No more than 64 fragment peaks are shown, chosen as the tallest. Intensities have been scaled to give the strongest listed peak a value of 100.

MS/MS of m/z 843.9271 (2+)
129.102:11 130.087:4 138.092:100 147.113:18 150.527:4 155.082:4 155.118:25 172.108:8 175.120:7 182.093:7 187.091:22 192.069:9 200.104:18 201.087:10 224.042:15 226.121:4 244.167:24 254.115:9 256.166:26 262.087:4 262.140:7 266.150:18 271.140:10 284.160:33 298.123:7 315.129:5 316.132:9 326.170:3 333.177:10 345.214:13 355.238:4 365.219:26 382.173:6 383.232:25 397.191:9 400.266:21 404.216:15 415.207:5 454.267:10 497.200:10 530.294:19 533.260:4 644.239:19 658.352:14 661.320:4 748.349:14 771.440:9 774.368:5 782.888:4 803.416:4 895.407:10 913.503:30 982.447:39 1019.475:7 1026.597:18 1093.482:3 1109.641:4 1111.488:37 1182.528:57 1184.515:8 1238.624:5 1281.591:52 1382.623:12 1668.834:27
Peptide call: QAAENM[Oxidation]LAAIQGQTPK (confidence 50%); alternatively QAAENM[Oxidation]IAAIQGQTPK (confidence 50%)
Precursor neutral mass: 1685.840 Da
Assignments (top candidate):
129.102 11 y1-H2O
130.087 4 y1-NH3
138.092 100 ?
147.113 18 y1
150.527 4 ?
155.082 4 ?
155.118 25 ?
172.108 8 a2
175.120 7 ?
182.093 7 b2-H2O
187.091 22 ?
192.069 9 ?
200.104 18 b2
201.087 10 ?
224.042 15 ?
226.121 4 ?
244.167 24 y2
254.115 9 b3-NH3
256.166 26 int LAA
262.087 4 ?
262.140 7 ?
266.150 18 ?
271.140 10 b3
284.160 33 ?
298.123 7 ?
315.129 5 int AEN
316.132 9 ?
326.170 3 ?
333.177 10 ?
345.214 13 y3
355.238 4 ?
365.219 26 ?
382.173 6 b4-H2O
383.232 25 ?
397.191 9 ?
400.266 21 ?
404.216 15 ?
415.207 5 ?
454.267 10 ?
497.200 10 b5-NH3
530.294 19 y5
533.260 4 ?
644.239 19 b6-NH3
658.352 14 y6
661.320 4 ?
748.349 14 ?
771.440 9 y7
774.368 5 ?
782.888 4 ?
803.416 4 ?
895.407 10 ?
913.503 30 y9
982.447 39 ?
1019.475 7 ?
1026.597 18 y10
1093.482 3 ?
1109.641 4 y11-CH4SO
1111.488 37 ?
1182.528 57 ?
1184.515 8 ?
1238.624 5 ?
1281.591 52 ?
1382.623 12 ?
1668.834 27 ?

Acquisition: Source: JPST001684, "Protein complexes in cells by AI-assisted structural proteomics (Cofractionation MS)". The sample analysed here came from Bacillus subtilis subsp. subtilis str. 168. Conditions of this sample: strain: 168. The peptides result from digestion with trypsin. Instrument | Q Exactive.